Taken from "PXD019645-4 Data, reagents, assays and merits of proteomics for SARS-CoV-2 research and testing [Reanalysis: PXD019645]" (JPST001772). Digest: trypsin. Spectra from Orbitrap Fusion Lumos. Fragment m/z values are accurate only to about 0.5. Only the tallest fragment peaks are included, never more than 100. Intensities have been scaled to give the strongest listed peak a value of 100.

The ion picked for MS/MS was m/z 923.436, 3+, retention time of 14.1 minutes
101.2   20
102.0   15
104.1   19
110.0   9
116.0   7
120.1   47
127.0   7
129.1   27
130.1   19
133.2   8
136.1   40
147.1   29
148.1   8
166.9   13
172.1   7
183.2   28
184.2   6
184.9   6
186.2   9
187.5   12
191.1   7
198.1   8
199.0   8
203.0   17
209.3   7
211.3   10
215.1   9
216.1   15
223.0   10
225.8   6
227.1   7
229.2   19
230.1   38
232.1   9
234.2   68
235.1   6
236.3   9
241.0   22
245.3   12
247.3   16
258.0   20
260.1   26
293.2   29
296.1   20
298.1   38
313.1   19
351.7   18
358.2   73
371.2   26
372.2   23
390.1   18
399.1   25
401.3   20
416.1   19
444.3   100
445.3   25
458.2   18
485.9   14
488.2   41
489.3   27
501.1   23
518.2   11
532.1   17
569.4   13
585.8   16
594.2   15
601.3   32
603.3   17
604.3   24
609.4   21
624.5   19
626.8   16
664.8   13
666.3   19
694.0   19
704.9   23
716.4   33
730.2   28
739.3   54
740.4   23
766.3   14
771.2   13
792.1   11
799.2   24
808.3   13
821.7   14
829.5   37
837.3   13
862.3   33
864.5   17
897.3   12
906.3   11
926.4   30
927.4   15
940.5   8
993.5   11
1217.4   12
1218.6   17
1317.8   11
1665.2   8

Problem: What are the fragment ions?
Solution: 147.1 is y1, 234.2 is y2, 444.3 is y4, 604.3 is y5, 862.3 is y7, 993.5 is y8, 624.5 is b5, 739.3 is b6, 1217.4 is b10, 609.4 is b10^2+, 216.1 is y2-18, 129.1 is a1 or y1-18, 104.1 is imm M, 136.1 is imm Y, 445.3 is y4 M+1, 740.4 is b6 M+1

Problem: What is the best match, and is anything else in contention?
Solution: RLQLLDGEYEVAMQEMEEC[Carbamidomethyl]PISK
ID confidence: 0.99

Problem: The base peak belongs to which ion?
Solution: The peak at m/z 444.3 is y4: the last 4 residues (PISK), charge 1+.

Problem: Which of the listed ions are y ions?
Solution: y1, y2, y4, y5, y7 and y8.